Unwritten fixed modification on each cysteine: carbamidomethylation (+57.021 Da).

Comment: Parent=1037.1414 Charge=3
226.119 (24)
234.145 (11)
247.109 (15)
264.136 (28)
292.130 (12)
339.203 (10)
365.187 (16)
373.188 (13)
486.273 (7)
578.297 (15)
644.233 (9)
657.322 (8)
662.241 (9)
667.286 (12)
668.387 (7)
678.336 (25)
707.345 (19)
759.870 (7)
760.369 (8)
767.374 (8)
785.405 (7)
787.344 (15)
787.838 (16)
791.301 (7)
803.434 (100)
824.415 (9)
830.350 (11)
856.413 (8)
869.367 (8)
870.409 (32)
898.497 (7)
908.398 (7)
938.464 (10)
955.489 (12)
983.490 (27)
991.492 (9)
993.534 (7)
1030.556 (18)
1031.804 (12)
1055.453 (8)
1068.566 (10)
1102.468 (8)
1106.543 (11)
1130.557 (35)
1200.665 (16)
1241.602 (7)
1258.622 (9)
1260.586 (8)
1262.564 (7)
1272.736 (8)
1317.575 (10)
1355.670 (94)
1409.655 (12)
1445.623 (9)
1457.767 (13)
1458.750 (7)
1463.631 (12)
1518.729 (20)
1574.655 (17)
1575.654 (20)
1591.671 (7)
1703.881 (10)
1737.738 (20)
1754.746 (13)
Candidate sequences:
* QYGENSFVGHSQQEYPQFLYENVMSK (very likely)
Chemical formula: C139H197N35O45S
Monoisotopic mass: 3108.3924 Da
Precursor error: +3.2 ppm
Bond coverage: 11 of 25
Observed mass: 3108.402 Da
Marked peaks:
int(PQ): 226.119
y2: 234.145
a2: 264.136
b2: 292.130
y3: 365.187
int(PQF): 373.188
int(PQFL): 486.273
y5: 578.297
b6-NH3: 662.241
y11²⁺: 678.336
y6: 707.345
y12²⁺: 759.870
y12²⁺ iso1: 760.369
b14-H2O²⁺: 787.344
b14-NH3²⁺: 787.838
b15-NH3²⁺: 869.367
y7: 870.409
y8: 983.490
b18-NH3²⁺: 1055.453
b10-NH3: 1102.468
y9: 1130.557
y10-NH3: 1241.602
y10: 1258.622
y11: 1355.670
y24²⁺: 1409.655
b13-NH3: 1445.623
y12: 1518.729
b14-NH3: 1574.655
b14-NH3 iso1: 1575.654
b14: 1591.671
b15-NH3: 1737.738
b15: 1754.746

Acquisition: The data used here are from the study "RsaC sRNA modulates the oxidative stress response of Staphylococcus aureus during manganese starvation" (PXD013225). The sample analysed here came from Staphylococcus aureus. Peptides were produced with trypsin as the protease.